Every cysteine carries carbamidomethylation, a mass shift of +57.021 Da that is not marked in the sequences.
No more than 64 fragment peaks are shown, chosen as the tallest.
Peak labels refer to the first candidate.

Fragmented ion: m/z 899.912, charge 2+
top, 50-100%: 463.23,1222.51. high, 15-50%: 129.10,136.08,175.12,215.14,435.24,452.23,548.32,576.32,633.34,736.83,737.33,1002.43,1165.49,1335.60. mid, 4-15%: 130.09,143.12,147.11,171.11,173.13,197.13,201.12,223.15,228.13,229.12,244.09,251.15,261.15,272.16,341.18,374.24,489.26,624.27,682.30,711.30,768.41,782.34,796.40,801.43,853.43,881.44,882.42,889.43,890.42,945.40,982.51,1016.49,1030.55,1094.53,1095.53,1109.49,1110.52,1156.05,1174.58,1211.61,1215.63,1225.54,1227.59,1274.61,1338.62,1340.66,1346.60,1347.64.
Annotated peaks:
- y1 +R, 175.12
- y10, 1109.49
- b2 +IS, 201.12
- y8-H2O, 889.43
- a2, 173.13
Candidate: ISTSDSVSDDVQDAFGR
Conf.: tentative
Also possible: KAHDFFSESITCAER isolated at M+1 (doubtful)
Another sequence also explains some of the peaks.
Observed mass: 1797.809 Da
Likely also present: ELDDLNERLEEQGGATQAQIDLNK, charge 3, m/z 900.44; its peaks: y1 147.11, y2 261.15, y3 374.24, y4 489.26, y9 1030.55, y12 1215.63, b10 1227.59

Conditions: Sample source (organism): Pocillopora acuta. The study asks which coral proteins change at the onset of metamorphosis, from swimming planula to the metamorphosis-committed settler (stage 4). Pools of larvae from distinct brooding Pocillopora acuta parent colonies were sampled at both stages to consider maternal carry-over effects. Conditions of this sample: material: whole larvae (pool of 10); time: stage 4 settler. enzyme=trypsin. Fragmentation by HCD; spectra measured on Q Exactive HF.